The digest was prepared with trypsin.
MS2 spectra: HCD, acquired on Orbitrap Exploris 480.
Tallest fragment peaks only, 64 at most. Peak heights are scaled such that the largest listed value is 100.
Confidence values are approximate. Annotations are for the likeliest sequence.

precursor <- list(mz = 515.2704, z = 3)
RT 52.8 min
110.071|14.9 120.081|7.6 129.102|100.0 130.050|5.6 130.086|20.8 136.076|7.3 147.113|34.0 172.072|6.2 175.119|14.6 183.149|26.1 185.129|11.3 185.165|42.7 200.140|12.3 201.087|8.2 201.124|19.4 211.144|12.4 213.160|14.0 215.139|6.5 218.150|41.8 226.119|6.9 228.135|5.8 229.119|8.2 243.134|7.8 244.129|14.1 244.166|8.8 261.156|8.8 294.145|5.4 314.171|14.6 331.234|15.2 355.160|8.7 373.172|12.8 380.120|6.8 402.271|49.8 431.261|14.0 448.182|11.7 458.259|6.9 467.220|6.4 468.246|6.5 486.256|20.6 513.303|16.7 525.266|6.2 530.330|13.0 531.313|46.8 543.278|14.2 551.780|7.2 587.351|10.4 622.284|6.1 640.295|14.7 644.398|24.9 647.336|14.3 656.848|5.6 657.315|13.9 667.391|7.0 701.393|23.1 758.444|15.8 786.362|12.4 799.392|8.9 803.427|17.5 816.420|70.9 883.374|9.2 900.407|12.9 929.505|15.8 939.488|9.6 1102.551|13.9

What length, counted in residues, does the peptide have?
A total of 14 residues.

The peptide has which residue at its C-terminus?
Lysine [K].

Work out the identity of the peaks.
y1 +K = 147.113, y2 +A = 218.150, y3 +L = 331.234, y4 +A = 402.271, y5 +E = 531.313, y6 +L = 644.398, y7 +N = 758.444, b2 +KD = 244.129, b3 +E = 373.172, b4 +L = 486.256, b5 +G = 543.278, b6 +N = 657.315, b7 +E = 786.362, b8 +N = 900.407, y1-H2O = 129.102, y1-NH3 = 130.086, y2-H2O = 200.140, y2-NH3 = 201.124, y5-H2O = 513.303, b2-H2O = 226.119, b3-H2O = 355.160, b4-H2O = 468.246, b5-H2O = 525.266, b6-NH3 = 640.295, b8-NH3 = 883.374, a4 = 458.259, int GN = 172.072, int AL = 185.129, int EA = 201.087, int EL-CO = 215.139, int NL = 228.135, int EL = 243.134, int LEA = 314.171

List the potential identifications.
{"KDELGNENLEALAK": "high"}

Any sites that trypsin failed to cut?
It contains 1, located after K1.